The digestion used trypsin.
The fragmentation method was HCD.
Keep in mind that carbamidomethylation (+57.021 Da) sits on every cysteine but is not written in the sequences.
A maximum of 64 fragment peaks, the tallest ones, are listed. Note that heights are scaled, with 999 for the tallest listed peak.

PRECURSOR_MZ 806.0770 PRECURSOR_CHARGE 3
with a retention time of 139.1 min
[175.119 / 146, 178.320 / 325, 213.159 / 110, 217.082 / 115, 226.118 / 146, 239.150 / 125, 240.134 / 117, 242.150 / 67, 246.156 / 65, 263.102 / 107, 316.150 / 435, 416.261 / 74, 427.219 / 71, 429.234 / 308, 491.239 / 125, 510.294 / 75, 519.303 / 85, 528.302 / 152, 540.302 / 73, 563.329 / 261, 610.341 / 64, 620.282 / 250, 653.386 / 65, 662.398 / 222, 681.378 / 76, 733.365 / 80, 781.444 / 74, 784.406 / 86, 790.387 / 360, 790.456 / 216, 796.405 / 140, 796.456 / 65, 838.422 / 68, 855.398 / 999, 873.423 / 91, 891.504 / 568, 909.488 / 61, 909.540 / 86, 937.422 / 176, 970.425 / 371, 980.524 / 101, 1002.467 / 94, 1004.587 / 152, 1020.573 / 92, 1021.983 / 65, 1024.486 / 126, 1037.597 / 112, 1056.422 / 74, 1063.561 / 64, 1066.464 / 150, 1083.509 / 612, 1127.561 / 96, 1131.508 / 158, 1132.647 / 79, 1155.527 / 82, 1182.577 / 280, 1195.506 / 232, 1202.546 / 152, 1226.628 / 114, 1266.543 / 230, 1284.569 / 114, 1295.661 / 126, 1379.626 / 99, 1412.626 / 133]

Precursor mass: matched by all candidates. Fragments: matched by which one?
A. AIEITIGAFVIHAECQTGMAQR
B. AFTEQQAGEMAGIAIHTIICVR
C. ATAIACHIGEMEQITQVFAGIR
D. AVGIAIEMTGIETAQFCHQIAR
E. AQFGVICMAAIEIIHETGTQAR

(C)

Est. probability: 0.99
Peak assignments:
175.119	y1
226.118	b3-18
242.150	internal AGI
416.261	y4
563.329	y5
662.398	y6
790.456	y7
838.422	b8
891.504	y8
1004.587	y9
1021.983	y18-17(2+)
1024.486	b10
1132.647	y10
1155.527	b11
1284.569	b12
1412.626	b13
Probably mixed in: QKPITDLLQLAEEM[+15.9949]GIENMAR, charge 3, m/z 806.08; its peaks: y2 246.156, y4 491.239, y5 620.282, y6 733.365, y7 790.387, b7 796.456, b8 909.540, y8 937.422, b9 1037.597, y9 1066.464, y10 1195.506, y11 1266.543, y12 1379.626